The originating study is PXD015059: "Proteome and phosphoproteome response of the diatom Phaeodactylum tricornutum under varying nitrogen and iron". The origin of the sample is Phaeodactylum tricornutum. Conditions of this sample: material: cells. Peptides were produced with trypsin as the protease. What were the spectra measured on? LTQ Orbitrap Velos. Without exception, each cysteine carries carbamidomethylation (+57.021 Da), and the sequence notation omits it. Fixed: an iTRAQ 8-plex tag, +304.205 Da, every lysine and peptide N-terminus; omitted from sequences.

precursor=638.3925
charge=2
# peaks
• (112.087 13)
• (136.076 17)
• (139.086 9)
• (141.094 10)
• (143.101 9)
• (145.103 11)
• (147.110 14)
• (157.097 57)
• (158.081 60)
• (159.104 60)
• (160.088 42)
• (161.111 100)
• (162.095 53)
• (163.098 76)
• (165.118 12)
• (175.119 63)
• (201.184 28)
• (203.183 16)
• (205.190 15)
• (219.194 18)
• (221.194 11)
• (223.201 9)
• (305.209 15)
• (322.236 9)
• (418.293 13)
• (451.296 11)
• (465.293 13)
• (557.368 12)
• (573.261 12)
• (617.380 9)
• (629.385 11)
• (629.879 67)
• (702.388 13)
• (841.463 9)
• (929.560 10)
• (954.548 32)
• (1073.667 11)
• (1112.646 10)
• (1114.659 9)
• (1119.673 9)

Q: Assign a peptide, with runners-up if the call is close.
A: LRLNQATR
Posterior probability: 0.98

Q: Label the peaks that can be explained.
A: 112.087 -> immonium R-NH3, 175.119 -> y1, 418.293 -> b1, 465.293 -> b5 2+, 557.368 -> b2-NH3, 629.385 -> precursor-H2O 2+, 629.879 -> precursor-NH3 2+, 702.388 -> y6, 841.463 -> y7-NH3

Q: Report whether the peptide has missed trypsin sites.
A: The chain stayed uncut after R2, which makes 1.

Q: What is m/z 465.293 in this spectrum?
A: The peak at m/z 465.293 is assigned to b5 2+, which represents the first 5 residues (LRLNQ), charge 2+.